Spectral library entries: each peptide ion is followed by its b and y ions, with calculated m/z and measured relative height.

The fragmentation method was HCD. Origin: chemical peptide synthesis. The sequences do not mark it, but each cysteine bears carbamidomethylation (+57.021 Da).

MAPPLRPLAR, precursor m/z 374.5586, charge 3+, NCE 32
175.119	19	y1
203.085	7	b2
246.156	1	y2
306.701	2	y5(2+)
363.243	6	y6(2+)
411.769	100	y7(2+)
456.293	16	y4
460.295	82	y8(2+)
495.814	26	y9(2+)
822.531	2	y7

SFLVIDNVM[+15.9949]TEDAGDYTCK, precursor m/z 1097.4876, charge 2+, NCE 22
307.143	11	y2
348.192	66	b3
408.191	35	y3
447.260	84	b4
560.344	55	b5
571.254	12	y4
675.371	11	b6
743.303	32	y6
814.340	35	y7
874.361	43	y15(2+)
888.483	42	b8
923.895	55	y16(2+)
929.367	51	y8
980.437	39	y17(2+)
1035.518	25	b9
1058.410	28	y9
1159.457	47	y10
1265.608	12	b11
1306.493	100	y11
1405.561	23	y12
1451.672	9	b13
1519.604	31	y13
1634.631	71	y14
1747.715	16	y15

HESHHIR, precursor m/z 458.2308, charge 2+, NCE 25
175.119	20	y1
267.109	68	b2
288.203	5	y2
325.180	2	y5(2+)
354.141	7	b3
389.701	20	y6(2+)
425.262	12	y3
491.200	6	b4
562.321	17	y4
628.259	3	b5
649.353	100	y5
741.343	13	b6
778.395	61	y6

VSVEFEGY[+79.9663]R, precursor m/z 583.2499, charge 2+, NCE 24
175.119	4	y1
187.108	32	b2
286.176	9	b3
376.144	4	y5(2+)
415.219	23	b4
418.149	3	y2
440.665	4	y6(2+)
475.170	39	y3
490.200	40	y7(2+)
533.716	11	y8(2+)
562.287	5	b5
604.213	36	y4
691.330	2	b6
751.281	100	y5
880.324	70	y6
979.392	41	y7
1066.424	29	y8

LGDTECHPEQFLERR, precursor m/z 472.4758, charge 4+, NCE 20
166.114	1	y2(2+)
171.113	6	b2
286.140	2	b3
358.861	1	y8(3+)
457.891	4	y10(3+)
500.905	2	y11(3+)
534.588	10	y12(3+)
537.788	6	y8(2+)
572.930	37	y13(3+)
591.937	100	y14(3+)
606.318	2	y9(2+)
686.333	2	y10(2+)

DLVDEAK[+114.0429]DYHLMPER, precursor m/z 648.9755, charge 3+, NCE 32
175.119	31	y1
229.118	100	b2
304.162	5	y2
328.187	11	b3
391.703	9	y6(2+)
401.214	95	y3
443.214	6	b4
473.234	11	y7(2+)
532.255	67	y4
645.339	59	y5
651.817	33	y9(2+)
687.335	49	y10(2+)
751.856	23	y11(2+)
782.398	43	y6
809.370	92	y12(2+)
858.904	32	y13(2+)
945.461	38	y7
1060.488	48	y8
1302.626	8	y9

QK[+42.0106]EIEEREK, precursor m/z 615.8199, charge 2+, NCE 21
147.113	14	y1
299.171	55	b2
428.214	19	b3
432.257	47	y3
542.767	61	b8(2+)
561.299	42	y4
690.342	13	y5
803.426	38	y6
932.468	100	y7
1102.574	15	y8

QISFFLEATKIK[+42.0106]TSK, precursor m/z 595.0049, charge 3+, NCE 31
147.113	7	y1
234.145	9	y2
242.150	9	b2
329.182	1	b3
335.193	12	y3
373.742	4	y6(2+)
424.266	8	y7(2+)
459.785	18	y8(2+)
505.298	20	y4
524.306	25	y9(2+)
580.848	57	y10(2+)
618.382	28	y5
654.382	100	y11(2+)
727.916	24	y12(2+)
746.477	17	y6
771.432	69	y13(2+)
818.951	2	b14(2+)
827.974	5	y14(2+)
918.562	33	y8
1047.604	31	y9
1160.688	12	y10
1307.757	3	y11

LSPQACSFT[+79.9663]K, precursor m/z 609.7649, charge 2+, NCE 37
147.113	100	y1
201.123	84	b2
426.235	17	b4
509.707	25	y8(2+)
562.227	12	y4
793.295	42	y6
1018.406	29	y8

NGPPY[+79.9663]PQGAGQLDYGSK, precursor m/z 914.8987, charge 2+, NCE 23
147.113	1	y1
269.124	6	b3
291.166	6	y3
454.230	6	y4
569.257	5	y5
609.207	14	b5
682.341	4	y6
780.840	1	y14(2+)
829.367	100	y15(2+)
834.318	1	b7
857.877	20	y16(2+)
867.421	6	y8
938.458	1	y9
962.377	1	b9
995.479	6	y10
1220.591	48	y12
1375.568	2	b13
1560.673	4	y14

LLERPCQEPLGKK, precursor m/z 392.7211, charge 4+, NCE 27
147.113	16	y1
227.175	12	b2
271.687	33	y5(2+)
275.208	3	y2
332.229	30	y3
400.237	2	y7(2+)
445.313	20	y4
447.903	19	y11(3+)
449.234	7	b7(2+)
474.590	1	b12(3+)
480.253	6	y8(2+)
485.598	31	y12(3+)
512.319	1	b4
513.755	9	b8(2+)
528.779	5	y9(2+)
542.366	100	y5
606.830	14	y10(2+)
769.403	2	b6
799.467	2	y7
897.461	2	b7
1026.504	2	b8

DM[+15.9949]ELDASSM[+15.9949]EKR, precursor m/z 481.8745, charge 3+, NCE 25
175.119	2	y1
263.070	24	b2
303.214	6	y2
333.666	3	y5(2+)
377.182	6	y6(2+)
392.112	12	b3
412.700	18	y7(2+)
432.257	2	y3
470.214	41	y8(2+)
505.196	2	b4
526.756	63	y9(2+)
579.292	2	y4
591.277	100	y10(2+)
620.223	1	b5
664.795	1	y11(2+)
666.324	4	y5
753.356	5	y6
824.393	3	y7
939.420	4	y8

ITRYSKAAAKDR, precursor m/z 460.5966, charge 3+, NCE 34
175.119	88	y1
215.139	5	b2
245.143	17	y4(2+)
280.661	31	y5(2+)
290.146	18	y2
316.180	29	y6(2+)
371.240	9	b3
375.219	9	b6(2+)
380.227	4	y7(2+)
410.737	49	b7(2+)
418.241	35	y3
446.256	12	b8(2+)
489.278	74	y4
560.315	100	y5
583.325	10	y10(2+)
603.336	12	b11(2+)
621.336	21	b5
631.352	61	y6
633.849	60	y11(2+)
749.430	35	b6
759.447	5	y7
820.468	4	b7